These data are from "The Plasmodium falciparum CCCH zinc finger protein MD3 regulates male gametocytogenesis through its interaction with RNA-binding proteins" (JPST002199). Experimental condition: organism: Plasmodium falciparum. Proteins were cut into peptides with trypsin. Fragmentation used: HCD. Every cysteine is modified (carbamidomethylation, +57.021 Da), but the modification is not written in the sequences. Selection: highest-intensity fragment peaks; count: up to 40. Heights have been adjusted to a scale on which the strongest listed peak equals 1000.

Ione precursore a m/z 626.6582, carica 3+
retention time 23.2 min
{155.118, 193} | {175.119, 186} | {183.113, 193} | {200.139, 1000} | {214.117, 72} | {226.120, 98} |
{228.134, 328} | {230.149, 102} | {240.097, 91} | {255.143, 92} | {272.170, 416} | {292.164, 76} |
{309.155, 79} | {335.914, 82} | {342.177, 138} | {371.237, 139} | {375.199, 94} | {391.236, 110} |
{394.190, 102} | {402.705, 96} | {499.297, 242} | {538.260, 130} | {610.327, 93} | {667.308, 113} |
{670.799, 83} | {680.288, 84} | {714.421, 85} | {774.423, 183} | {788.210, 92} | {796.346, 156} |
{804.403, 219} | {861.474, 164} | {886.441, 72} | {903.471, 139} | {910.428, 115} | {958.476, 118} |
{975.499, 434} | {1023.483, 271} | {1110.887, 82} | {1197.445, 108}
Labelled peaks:
175.12 y1 +R
272.17 y2 +P
371.24 y3 +V
499.30 y4 +Q
774.42 y6 +FQ
861.47 y7 +S
975.50 y8 +N
292.16 b2 +KY
391.24 b3 +V
804.40 b7
402.71 b7++
903.47 b8 +V
255.14 y2-NH3
610.33 y5-NH3
958.48 y8-NH3
394.19 b7-NH3++
886.44 b8-NH3
214.12 int(VN)
Candidate peptides:
  KYVNQNGVNSFQQVPR 99%
PTMs: none; Elemental formula: C82H128N26O25; Precursor error: -0.9 ppm; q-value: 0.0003; Neutral mass: 1876.953 Da; Residues whose order the peaks leave open: K1-Y2, N4-G7, F11-Q12
Another precursor seems to contribute: NINIEEYNNK, charge 2, m/z 625.80; its peaks: b2 228.13, b3 342.18, y3 375.20, y4 538.26, y6 796.35